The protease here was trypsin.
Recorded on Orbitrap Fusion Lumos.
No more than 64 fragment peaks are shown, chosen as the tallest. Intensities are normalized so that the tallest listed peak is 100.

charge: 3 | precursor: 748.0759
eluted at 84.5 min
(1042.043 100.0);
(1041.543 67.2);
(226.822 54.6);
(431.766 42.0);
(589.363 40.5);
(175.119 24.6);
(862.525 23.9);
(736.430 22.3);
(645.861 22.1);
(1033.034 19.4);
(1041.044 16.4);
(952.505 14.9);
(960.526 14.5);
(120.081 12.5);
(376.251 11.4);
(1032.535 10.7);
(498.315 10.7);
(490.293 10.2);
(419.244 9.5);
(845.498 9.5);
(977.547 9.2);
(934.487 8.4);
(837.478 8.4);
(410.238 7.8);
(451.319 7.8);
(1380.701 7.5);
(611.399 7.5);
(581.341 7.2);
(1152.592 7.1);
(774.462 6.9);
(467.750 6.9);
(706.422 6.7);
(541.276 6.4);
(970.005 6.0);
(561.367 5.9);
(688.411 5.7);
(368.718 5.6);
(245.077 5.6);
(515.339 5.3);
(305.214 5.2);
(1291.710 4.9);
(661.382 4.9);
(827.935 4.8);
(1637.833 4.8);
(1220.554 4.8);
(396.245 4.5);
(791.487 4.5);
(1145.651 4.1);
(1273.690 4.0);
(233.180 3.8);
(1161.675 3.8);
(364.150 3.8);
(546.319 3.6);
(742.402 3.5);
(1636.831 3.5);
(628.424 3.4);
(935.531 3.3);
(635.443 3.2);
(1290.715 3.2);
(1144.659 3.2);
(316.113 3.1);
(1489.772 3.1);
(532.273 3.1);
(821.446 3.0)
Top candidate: [TMTpro]-AGGVFTDEAIDAYIALRR 0.99
Calculated monoisotopic mass: 2241.2078 Da; Mass error: -0.9 ppm; Share of listed intensity explained: 51%; Cleavages seen: 14 of 17; Stretches of unproven order: A15-R17
Fragment assignments:
immonium F	120.081
y1+	175.119
internal DE	245.077
tag ion	305.214
internal DEA	316.113
internal FTD	364.150
b1+	376.251
y6++	396.245
y7++	431.766
b3+	490.293
y4-NH3+	498.315
y4+	515.339
a4+	561.367
y10++	581.341
b4+	589.363
y5-NH3+	611.399
y5+	628.424
y11++	645.861
b5+	736.430
p-NH3+++	742.402
y6-NH3+	774.462
y6+	791.487
b6+	837.478
y7-NH3+	845.498
y7+	862.525
b7-H2O+	934.487
b7+	952.505
y8-NH3+	960.526
y8+	977.547
b9+	1152.592
y10+	1161.675
y11-NH3+	1273.690
y11+	1290.715
y11+ isotope	1291.710
b11+	1380.701
y13-NH3+	1489.772
y14-NH3+	1636.831
y14-NH3+ isotope	1637.833